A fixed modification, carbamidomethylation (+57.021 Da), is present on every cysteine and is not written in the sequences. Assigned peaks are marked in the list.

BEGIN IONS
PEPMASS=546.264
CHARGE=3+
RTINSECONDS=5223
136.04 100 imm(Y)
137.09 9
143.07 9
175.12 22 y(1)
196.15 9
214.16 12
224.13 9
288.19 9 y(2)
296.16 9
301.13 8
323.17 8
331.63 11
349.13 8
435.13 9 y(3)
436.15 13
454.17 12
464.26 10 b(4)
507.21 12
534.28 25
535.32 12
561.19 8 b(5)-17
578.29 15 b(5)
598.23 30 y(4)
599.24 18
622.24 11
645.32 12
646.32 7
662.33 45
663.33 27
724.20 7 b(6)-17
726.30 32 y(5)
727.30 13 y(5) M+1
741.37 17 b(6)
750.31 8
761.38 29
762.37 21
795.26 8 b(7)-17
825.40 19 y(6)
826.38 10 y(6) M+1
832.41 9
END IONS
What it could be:
1) YSNVNYAVQYM[Oxidation]IR - almost certain
Modifications: oxidation on M11; Elemental formula: C73H109N19O22S; Matched intensity: 47%; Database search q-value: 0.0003; Observed mass: 1635.770 Da

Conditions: Source organism: Mus musculus. Enzyme used for proteolysis: trypsin. The fragment scans are low resolution (about ±0.5 m/z).